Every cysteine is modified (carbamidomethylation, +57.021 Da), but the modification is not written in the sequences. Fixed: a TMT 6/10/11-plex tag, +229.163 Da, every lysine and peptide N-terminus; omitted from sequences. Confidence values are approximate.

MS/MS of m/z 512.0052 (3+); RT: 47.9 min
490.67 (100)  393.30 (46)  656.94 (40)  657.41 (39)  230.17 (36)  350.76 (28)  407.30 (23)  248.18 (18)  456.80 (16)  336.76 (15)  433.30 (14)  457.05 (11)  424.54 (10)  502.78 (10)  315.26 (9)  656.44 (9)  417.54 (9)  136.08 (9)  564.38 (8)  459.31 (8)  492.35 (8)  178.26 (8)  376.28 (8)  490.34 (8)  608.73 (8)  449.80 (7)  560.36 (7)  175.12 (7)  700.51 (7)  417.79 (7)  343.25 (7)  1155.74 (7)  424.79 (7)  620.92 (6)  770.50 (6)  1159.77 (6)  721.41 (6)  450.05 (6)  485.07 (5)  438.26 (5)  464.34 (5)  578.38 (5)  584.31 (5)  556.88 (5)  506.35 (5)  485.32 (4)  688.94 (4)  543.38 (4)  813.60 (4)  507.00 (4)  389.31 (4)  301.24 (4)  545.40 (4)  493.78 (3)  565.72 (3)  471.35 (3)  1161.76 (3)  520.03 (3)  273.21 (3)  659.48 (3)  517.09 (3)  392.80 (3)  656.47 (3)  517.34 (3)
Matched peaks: 376.28 y1+ +K | 721.41 y4+ +PTM[Oxidation] | 343.25 b1+ +I | 700.51 b2+ +K | 350.76 b2++ | 813.60 b3+ +I | 407.30 b3++ | 506.35 b5++ +PT | 459.31 y2-CH4SO+ | 560.36 y3-CH4SO+ | 657.41 y4-CH4SO+ | 770.50 y5-CH4SO+ | 315.26 a1+ | 490.67 precursor-CH4SO+++ | 230.17 intact tag
ID: IKIPTM[Oxidation]K
ID confidence: 0.90
Other contenders: nothing close
Modifications: oxidation on M6 | Elemental formula: C62[13C]12H131N12[15N]3O16S | Theoretical neutral mass: 1532.9933 Da | Bond coverage: 5 of 6 | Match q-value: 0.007 | Order not shown by the fragments: P4-T5

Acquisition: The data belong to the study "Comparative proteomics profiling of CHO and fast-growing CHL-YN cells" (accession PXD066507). Source organism: Cricetulus griseus. Sample conditions: tmt channels: CHO-K1-IgG cells, CHL-YN-IgG cells, lung tissue (triplicates); fraction: 23. The protease used was trypsin. Instrument used: Orbitrap Fusion Lumos. Fragmentation used: HCD.